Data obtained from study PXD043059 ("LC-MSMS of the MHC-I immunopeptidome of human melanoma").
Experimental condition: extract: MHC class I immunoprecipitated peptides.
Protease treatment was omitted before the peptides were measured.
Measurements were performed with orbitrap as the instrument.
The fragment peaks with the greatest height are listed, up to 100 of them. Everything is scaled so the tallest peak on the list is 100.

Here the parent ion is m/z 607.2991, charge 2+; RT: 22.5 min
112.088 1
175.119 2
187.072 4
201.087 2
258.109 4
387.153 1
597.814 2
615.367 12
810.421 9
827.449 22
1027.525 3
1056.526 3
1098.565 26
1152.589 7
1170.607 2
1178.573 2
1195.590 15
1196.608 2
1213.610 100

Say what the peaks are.
R-NH3 immonium = 112.088 | y1 = 175.119 | b2 = 187.072 | b3 = 258.109 | b4 = 387.153 | y5 = 615.367 | y7-NH3 = 810.421 | y7 = 827.449 | y9 = 1027.525 | y10 = 1098.565

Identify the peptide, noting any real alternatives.
DAAEPDVQRGR
Match probability: 99%
Competing matches: none close